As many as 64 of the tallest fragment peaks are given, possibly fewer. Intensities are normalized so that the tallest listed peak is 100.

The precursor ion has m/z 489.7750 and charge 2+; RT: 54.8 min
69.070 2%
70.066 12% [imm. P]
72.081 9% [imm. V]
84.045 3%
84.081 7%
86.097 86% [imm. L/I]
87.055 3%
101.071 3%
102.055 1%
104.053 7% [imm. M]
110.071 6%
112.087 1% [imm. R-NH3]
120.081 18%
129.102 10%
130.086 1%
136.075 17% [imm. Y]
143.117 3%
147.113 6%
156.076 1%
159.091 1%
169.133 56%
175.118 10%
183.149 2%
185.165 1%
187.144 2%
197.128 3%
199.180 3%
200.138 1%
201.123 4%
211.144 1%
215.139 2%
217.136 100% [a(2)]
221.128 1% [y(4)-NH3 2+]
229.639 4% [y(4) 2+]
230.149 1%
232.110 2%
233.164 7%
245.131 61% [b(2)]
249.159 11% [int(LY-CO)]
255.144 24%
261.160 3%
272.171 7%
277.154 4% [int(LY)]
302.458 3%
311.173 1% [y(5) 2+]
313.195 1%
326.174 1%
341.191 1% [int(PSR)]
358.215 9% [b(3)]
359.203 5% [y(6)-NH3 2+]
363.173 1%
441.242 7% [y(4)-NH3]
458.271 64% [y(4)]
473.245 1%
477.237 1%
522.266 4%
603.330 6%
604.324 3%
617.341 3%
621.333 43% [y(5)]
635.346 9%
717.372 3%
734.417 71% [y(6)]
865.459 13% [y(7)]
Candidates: {"IMLYPSRV": "secure, 98%"}
Mods: none
Molecular formula: C45H75N11O11S
Precursor mass error: -1.4 ppm
Matched intensity: 70%
Bond coverage: 4 of 7
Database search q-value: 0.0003
Source protein: Large ribosomal subunit protein eL33 (A0A7M7QF19)
Residues: 137-144
Species: Nasonia vitripennis
Precursor neutral mass: 977.535 Da
Residues the ladder does not order: P5-V8

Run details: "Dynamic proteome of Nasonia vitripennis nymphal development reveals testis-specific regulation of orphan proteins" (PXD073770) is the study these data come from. Sample source (organism): Nasonia vitripennis. Digest: trypsin. Spectrometer: Q Exactive HF.